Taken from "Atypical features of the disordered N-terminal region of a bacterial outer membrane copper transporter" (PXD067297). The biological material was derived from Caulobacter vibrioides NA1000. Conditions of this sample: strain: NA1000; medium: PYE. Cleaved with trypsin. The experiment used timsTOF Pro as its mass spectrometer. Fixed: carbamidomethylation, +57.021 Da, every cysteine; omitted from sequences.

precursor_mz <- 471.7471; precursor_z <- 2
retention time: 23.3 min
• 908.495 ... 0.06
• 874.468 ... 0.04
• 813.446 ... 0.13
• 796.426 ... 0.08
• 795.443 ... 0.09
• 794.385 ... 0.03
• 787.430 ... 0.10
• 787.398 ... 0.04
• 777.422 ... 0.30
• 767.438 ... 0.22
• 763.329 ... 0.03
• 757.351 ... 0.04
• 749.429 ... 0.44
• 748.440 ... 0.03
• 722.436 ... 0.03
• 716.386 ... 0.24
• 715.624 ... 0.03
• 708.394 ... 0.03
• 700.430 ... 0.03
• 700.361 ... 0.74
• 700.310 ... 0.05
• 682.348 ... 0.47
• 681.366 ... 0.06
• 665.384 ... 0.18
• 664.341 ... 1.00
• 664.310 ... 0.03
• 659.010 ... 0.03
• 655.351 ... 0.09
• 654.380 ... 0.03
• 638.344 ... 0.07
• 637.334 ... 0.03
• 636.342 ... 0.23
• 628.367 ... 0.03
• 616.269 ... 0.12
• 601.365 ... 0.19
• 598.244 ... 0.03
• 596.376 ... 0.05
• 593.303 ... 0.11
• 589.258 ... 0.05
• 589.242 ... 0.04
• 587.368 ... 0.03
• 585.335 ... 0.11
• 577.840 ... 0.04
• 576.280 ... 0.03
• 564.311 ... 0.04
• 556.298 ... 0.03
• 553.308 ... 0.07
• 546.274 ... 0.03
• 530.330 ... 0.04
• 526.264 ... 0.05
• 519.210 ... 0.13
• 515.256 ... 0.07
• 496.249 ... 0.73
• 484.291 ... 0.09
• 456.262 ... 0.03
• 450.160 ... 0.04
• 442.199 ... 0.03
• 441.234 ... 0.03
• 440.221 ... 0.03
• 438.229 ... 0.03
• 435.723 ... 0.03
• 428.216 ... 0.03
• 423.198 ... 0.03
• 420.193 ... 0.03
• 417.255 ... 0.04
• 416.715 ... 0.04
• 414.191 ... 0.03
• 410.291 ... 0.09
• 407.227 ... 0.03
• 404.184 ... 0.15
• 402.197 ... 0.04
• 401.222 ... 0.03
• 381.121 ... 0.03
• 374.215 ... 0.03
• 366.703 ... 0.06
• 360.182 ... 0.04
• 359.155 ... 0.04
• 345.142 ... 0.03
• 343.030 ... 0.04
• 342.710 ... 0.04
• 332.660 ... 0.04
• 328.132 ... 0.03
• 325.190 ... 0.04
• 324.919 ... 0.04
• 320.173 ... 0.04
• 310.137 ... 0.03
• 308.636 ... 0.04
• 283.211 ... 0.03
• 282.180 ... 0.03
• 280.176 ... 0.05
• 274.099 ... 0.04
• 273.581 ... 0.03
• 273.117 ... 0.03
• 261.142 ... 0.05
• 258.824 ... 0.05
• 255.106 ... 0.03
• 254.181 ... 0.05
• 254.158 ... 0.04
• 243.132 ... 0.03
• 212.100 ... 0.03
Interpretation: ELDRPALE
Assignment confidence: 0.95
Not ruled out: -
PTMs: none; Molecular formula: C40H67N11O15; Mass error: -2.3 ppm; Matched intensity: 46%; Bonds covered: 5 of 7; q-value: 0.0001; Precursor neutral mass: 941.480 Da; Peptide ends: one end was not made by the enzyme
Peak annotations:
b(2): 243.132
y(2): 261.142
PAL internal: 282.180
y(7)²⁺: 407.227
DRPA internal: 440.221
b(4)-H2O: 496.249
y(5): 585.335
b(5)-H2O: 593.303
b(6)-H2O: 664.341
b(6): 682.348
y(6): 700.361
a(7): 767.438
b(7)-H2O: 777.422
b(7): 795.443
y(7)-NH3: 796.426
y(7): 813.446